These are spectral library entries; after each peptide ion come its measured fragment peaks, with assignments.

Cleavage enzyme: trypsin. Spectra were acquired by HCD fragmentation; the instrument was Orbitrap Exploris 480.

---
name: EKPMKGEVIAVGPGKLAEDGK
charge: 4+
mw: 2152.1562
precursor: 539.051
ms2:
  102.056: 2.5  # a_1
  127.087: 3.9
  129.103: 100.0  # y_1-H2O
  130.087: 2.4  # y_1-NH3
  143.119: 4.9  # AV-CO internal
  147.114: 6.0  # y_1
  153.104: 4.5
  171.114: 4.0  # AV internal
  185.130: 5.9  # IA internal
  185.166: 3.5
  186.126: 5.3  # y_2-H2O
  187.073: 2.3  # GE internal
  201.107: 8.2  # PM-CO internal
  204.136: 28.6  # y_2
  207.114: 2.1
  212.105: 2.5  # GPG internal
  222.124: 8.1
  229.102: 5.2  # PM internal
  235.111: 2.0  # b_4-NH3++
  240.136: 36.0  # b_2-H2O
  244.166: 3.0
  258.148: 2.0  # b_2
  283.178: 3.7  # PGK internal
  286.141: 2.0  # GEV internal
  319.164: 4.4  # y_3
  340.200: 2.4  # GPGK internal
  357.196: 5.9  # KPM internal
  364.214: 4.8
  391.702: 1.9  # b_7-H2O++
  399.735: 2.5
  400.232: 2.8
  414.232: 2.7
  427.235: 7.3
  441.236: 5.3  # b_8-H2O++
  445.720: 2.0
  448.207: 2.4  # y_4
  457.245: 2.3
  457.753: 16.5  # y_9++
  475.265: 2.2
  477.256: 2.8  # y_10-H2O++
  483.781: 6.5
  486.264: 36.3  # y_10++
  497.775: 4.0  # b_9-H2O++
  506.779: 2.6  # b_9++
  519.238: 8.4  # y_5
  530.291: 2.3
  530.792: 2.4
  534.548: 9.3  # precursor-H2O++++
  534.803: 12.2  # precursor-NH3++++
  535.296: 2.3
  535.800: 15.7  # y_11++
  543.265: 2.6  # PMKGE internal
  556.651: 5.4  # y_17+++
  556.986: 6.7  # y_17+++ 13C
  571.319: 24.4  # y_12++
  598.354: 2.3
  600.662: 3.2
  614.327: 4.8  # b_5
  627.351: 2.4
  627.859: 12.7  # y_13++
  632.331: 13.1  # y_6
  632.684: 47.4  # y_19+++
  632.816: 2.4
  642.331: 8.2  # PMKGEV internal
  653.359: 4.5  # b_6-H2O
  677.392: 4.6  # y_14++
  685.839: 2.7
  686.339: 3.0
  693.871: 2.0
  711.376: 4.2
  713.364: 2.8
  755.418: 4.9
  760.420: 3.0  # y_7
  768.394: 9.0
  770.427: 10.7  # y_16++
  782.390: 3.7  # b_7-H2O
  817.453: 5.4  # y_8
  818.446: 4.4
  821.415: 2.0
  825.446: 2.8
  826.453: 9.5
  834.474: 9.7  # y_17++
  843.451: 3.9
  846.968: 2.9
  847.962: 3.5
  881.456: 8.3  # b_8-H2O
  899.472: 4.0  # b_8
  899.990: 3.5  # y_18++
  900.492: 4.9  # y_18++ 13C
  914.506: 8.3  # y_9
  925.525: 2.7
  938.498: 5.0
  965.481: 2.0
  971.517: 18.0  # y_10
  973.545: 2.1
  982.528: 2.8
  995.524: 2.2  # b_9-NH3
  1066.572: 2.1  # b_10-NH3
  1070.596: 4.2  # y_11
  1141.638: 4.6  # y_12
Posterior probability: 99%

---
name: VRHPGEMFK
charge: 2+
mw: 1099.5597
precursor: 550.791
ms2:
  101.108: 3.4  # imm K
  102.056: 3.7  # imm E
  102.944: 2.1
  104.053: 15.7  # imm M
  110.072: 6.6  # imm H
  115.087: 2.4
  120.081: 57.8  # imm F
  129.103: 58.5  # y_1-H2O
  130.087: 40.2  # y_1-NH3
  136.076: 2.6
  147.098: 3.5
  147.114: 74.2  # y_1
  155.082: 3.0  # PG internal
  169.134: 1.9
  173.093: 14.6
  175.120: 2.2
  180.088: 2.5
  185.106: 2.0
  187.145: 11.1
  197.130: 3.0
  201.088: 18.9
  204.135: 2.7
  215.141: 4.3
  231.149: 1.9
  235.120: 1.9  # HP internal
  238.168: 2.0  # b_2-H2O
  239.152: 28.8  # b_2-NH3
  251.122: 5.3
  256.130: 2.4
  256.178: 28.0  # b_2
  272.174: 3.4
  274.160: 5.3  # b_5++
  276.172: 11.0  # y_2-H2O
  284.126: 17.7  # PGE internal
  292.133: 2.5
  294.183: 57.5  # y_2
  302.136: 8.4
  318.114: 2.3  # GEM internal
  322.163: 3.3
  324.684: 7.3
  338.682: 76.3  # b_6++
  365.243: 4.4  # a_3
  366.204: 10.3
  369.214: 3.3
  376.213: 7.7  # b_3-NH3
  387.172: 2.0
  390.204: 15.5
  391.698: 1.8
  393.175: 2.6
  393.238: 42.4  # b_3
  404.202: 56.6  # b_7++
  415.167: 7.0  # PGEM internal
  423.205: 5.2  # y_7++
  425.223: 25.9  # y_3
  442.218: 7.8
  457.217: 6.0
  463.739: 25.2
  477.738: 16.4  # b_8++
  486.743: 3.8
  487.243: 4.0
  501.253: 4.6  # y_8++
  533.269: 4.3
  534.240: 6.4
  536.259: 1.9  # y_4-H2O
  541.784: 19.1  # precursor-H2O++
  542.279: 23.3  # precursor-NH3++
  547.314: 13.0  # b_5
  548.324: 3.0
  554.266: 6.8  # y_4
  562.236: 5.5  # PGEMF internal
  586.261: 15.5
  611.291: 9.7  # y_5
  643.282: 2.6
  648.362: 12.0  # a_6
  659.326: 5.5  # b_6-NH3
  669.297: 1.9
  676.356: 100.0  # b_6
  687.310: 57.5
  690.332: 5.3  # y_6-H2O
  691.324: 2.6
  699.303: 2.1
  708.342: 48.6  # y_6
  762.381: 1.8
  779.403: 32.8  # a_7
  782.394: 2.5
  790.368: 3.3  # b_7-NH3
  800.393: 16.3
  807.397: 94.1  # b_7
  825.391: 2.0
  827.391: 11.4  # y_7-H2O
  829.407: 3.6
  845.402: 18.2  # y_7
  883.440: 2.3
  901.442: 24.3
  926.230: 2.5
  926.471: 56.5  # a_8
  937.440: 4.0  # b_8-NH3
  954.467: 61.2  # b_8
  971.496: 5.3
  972.478: 17.7
Posterior probability: 99%